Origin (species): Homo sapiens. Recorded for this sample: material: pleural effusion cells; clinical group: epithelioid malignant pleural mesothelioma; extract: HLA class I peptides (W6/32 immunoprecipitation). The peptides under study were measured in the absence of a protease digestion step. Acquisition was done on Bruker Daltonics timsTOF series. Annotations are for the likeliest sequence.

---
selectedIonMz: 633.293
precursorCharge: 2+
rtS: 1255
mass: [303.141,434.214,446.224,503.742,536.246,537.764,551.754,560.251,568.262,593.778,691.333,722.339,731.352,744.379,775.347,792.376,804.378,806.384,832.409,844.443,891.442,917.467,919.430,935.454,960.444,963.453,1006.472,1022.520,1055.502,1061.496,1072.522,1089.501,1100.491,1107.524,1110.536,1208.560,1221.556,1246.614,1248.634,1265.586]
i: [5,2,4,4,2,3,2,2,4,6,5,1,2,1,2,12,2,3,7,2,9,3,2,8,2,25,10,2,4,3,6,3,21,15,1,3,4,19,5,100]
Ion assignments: p = 1265.59, b9 = 963.45, b10 = 1100.49, y9 = 1107.52, y6 = 792.38, y8 = 1006.47, y7 = 891.44, a9 = 935.45, b8 = 832.41, a10 = 1072.52, y2 = 303.14, y5 = 691.33, y8^2 = 503.74, y7^2 = 446.22, y9-H2O = 1089.50, y10 = 1208.56, b7 = 731.35, y6-NH3 = 775.35
Best match: GTTDVTRTMHF [secure]
Modifications: none
Calculated monoisotopic mass: 1264.5870 Da
Explained intensity: 76%
Bond coverage: 10 of 10
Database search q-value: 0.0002
Source protein: Xaa-Pro aminopeptidase 1 (XPNPEP1, Q9NQW7)
Protein positions: 423-433
Organism: Homo sapiens
Precursor neutral mass: 1264.571 Da
Order not fixed by the main ion series: none